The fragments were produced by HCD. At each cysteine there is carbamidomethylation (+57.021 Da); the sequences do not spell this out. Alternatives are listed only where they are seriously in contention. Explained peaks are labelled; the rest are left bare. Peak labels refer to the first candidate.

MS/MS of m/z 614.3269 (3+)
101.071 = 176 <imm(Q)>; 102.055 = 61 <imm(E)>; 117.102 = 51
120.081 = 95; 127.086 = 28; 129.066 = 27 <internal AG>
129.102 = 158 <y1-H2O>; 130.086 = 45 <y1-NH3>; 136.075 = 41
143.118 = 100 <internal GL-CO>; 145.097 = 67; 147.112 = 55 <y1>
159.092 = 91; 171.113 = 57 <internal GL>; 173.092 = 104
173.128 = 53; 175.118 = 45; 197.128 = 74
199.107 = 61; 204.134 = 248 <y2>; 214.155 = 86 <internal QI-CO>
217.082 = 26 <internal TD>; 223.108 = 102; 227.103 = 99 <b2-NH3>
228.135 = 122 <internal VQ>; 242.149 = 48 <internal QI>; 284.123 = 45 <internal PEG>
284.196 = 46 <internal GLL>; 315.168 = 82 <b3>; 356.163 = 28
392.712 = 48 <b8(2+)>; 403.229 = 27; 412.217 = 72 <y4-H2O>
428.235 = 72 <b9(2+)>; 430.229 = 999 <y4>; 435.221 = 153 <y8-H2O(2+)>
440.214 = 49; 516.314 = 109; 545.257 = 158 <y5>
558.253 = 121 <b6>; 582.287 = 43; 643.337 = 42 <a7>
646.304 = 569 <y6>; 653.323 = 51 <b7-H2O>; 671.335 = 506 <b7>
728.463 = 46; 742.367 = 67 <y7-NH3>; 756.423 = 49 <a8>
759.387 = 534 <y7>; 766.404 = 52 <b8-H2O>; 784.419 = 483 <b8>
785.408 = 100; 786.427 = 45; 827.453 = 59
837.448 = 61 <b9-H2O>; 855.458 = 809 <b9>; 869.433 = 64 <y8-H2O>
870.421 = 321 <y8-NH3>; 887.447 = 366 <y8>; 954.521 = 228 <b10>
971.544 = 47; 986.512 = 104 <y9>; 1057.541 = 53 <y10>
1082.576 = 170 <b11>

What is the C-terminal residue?
K = lysine.

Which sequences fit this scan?
1. KDAGEGLLAVQITDPEGK (confidence 99%)

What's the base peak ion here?
m/z 430.229 corresponds to y4, i.e. the last 4 residues (PEGK), charge 1+.